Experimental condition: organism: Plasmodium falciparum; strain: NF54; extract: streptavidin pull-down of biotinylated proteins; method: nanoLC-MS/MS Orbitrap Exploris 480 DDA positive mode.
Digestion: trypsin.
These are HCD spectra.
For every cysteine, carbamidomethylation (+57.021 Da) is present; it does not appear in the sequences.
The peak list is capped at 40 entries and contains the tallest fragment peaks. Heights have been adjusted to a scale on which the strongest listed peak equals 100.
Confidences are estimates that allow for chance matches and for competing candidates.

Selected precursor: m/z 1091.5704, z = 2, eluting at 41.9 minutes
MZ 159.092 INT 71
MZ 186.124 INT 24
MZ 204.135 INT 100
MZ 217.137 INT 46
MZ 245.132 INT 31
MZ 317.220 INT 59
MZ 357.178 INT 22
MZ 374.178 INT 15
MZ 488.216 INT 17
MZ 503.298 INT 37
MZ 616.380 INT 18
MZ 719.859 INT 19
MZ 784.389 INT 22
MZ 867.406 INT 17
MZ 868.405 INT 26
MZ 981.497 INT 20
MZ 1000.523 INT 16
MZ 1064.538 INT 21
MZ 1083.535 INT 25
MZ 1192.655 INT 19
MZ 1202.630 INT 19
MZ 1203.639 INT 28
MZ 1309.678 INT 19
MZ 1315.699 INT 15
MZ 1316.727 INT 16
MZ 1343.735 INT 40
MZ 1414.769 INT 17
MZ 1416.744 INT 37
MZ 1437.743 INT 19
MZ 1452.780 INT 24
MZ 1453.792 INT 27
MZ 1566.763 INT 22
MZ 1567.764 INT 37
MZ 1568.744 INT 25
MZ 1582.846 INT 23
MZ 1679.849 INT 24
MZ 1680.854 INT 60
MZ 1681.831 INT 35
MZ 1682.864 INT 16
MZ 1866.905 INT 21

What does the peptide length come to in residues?
The peptide is 18 residues long.

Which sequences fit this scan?
MIENIEHLTNLEELWLGK, almost certain, 99%

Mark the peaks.
imm. W at 159.092 | y2-H2O at 186.124 | y2 at 204.135 | a2 at 217.137 | b2 at 245.132 | y3 at 317.220 | int. IEN at 357.178 | b3 at 374.178 | b4 at 488.216 | y4 at 503.298 | y5 at 616.380 | b7 at 867.406 | b16-NH3 2+ at 981.497 | y10 at 1202.630 | y10 iso1 at 1203.639 | y12 at 1452.780 | y12 iso1 at 1453.792 | b13 at 1566.763 | b13 iso1 at 1567.764 | b14 at 1679.849

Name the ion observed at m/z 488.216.
m/z 488.216 is identified as b4, representing the first 4 residues (MIEN), charge 1+.

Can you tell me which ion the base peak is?
m/z 204.135 represents y2, namely the last 2 residues (GK), charge 1+.

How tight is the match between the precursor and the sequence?
By calculation the m/z is 1091.5643, which means an error of +5.6 ppm.

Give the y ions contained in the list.
y2, y3, y4, y5, y10 and y12.